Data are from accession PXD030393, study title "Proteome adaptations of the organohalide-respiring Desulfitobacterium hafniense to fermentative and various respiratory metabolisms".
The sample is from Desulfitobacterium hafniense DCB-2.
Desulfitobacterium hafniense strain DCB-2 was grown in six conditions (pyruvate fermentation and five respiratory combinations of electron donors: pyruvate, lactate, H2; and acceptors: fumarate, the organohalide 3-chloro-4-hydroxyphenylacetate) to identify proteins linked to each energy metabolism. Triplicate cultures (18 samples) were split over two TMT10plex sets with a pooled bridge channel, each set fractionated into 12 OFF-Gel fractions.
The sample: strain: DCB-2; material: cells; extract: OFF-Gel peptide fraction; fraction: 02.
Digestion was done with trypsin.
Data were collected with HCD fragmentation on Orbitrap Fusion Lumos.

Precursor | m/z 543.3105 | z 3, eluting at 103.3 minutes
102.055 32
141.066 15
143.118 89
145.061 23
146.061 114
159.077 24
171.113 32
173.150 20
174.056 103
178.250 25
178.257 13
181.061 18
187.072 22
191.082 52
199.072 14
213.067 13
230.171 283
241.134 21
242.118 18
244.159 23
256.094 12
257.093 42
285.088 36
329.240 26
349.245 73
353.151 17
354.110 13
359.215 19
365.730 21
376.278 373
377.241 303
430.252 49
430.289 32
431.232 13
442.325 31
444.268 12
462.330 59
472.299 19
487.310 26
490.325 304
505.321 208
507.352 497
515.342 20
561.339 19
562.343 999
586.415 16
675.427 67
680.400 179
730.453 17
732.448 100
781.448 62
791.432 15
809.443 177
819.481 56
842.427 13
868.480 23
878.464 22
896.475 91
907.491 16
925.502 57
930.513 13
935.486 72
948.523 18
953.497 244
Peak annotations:
102.055: immonium E
143.118: internal-GL-CO
145.061: internal-SG
159.077: internal-GE-CO
171.113: internal-GL
187.072: internal-GE
230.171: cleaved tag
244.159: y2-H2O^2
349.245: a1
376.278: y1
377.241: b1
462.330: a2
487.310: y2-H2O
490.325: b2
505.321: y2
562.343: y3
675.427: y4
680.400: b3
732.448: y5
781.448: a4
791.432: b4-H2O
809.443: b4
819.481: y6
868.480: a5
878.464: b5-H2O
896.475: b5
925.502: a6
930.513: y7-H2O
935.486: b6-H2O
948.523: y7
953.497: b6
Top candidate: [TMT6plex]-FLW[Trp->Kynurenin]ESGLGEK[TMT6plex]
Est. probability: 90%
Mods: a TMT 6/10/11-plex tag on the N-terminus, oxidation to kynurenine on W3 and a TMT 6/10/11-plex tag on K10